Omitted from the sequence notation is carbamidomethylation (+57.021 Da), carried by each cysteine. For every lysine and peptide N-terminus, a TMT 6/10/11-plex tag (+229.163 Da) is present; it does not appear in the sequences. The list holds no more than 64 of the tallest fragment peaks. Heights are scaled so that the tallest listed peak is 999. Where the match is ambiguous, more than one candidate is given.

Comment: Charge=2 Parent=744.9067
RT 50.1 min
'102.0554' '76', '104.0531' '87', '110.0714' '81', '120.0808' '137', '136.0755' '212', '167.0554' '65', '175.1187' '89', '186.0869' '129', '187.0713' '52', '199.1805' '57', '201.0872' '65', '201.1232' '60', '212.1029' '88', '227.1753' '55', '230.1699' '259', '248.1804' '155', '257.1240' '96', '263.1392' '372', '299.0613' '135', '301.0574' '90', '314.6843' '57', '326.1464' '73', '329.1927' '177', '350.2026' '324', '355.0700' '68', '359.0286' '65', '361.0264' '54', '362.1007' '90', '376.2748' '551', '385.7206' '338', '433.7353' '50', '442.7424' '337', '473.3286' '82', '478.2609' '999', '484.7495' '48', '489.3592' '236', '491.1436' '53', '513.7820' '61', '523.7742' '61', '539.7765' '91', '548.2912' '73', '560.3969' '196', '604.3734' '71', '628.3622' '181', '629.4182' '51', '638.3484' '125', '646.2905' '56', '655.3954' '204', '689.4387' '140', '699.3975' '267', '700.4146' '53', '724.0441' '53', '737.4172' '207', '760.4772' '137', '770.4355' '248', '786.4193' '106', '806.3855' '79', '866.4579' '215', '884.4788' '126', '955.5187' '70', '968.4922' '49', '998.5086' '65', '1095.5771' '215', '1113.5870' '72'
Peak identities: 263.1392 -> y2 +IM; 628.3622 -> b4; 699.3975 -> b5 +A; 770.4355 -> b6 +A; 884.4788 -> b7 +N; 955.5187 -> b8 +A; 1113.5870 -> b10 +AS; 866.4579 -> b7-H2O; 1095.5771 -> b10-H2O; 257.1240 -> int. AAN; 104.0531 -> immonium M; 230.1699 -> tag ion
Likeliest peptide: NGNIAANAASLIM (0.99)
Formula: C60[13C]4H110N17[15N]O20S
Monoisotopic mass: 1487.7969 Da
Bonds covered: 7 of 12
Taxon: Oceanidesulfovibrio marinus
Measured neutral mass: 1487.799 Da
Order not fixed by the main ion series: N1-I4, A9-S10, I12-M13

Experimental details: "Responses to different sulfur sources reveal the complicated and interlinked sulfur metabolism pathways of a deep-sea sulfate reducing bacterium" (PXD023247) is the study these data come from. The sample under study is from Oceanidesulfovibrio marinus. Conditions of this sample: run type: fraction series; strain: CS1; material: cells. The proteins had been digested by trypsin. These are HCD spectra acquired on Q Exactive Plus.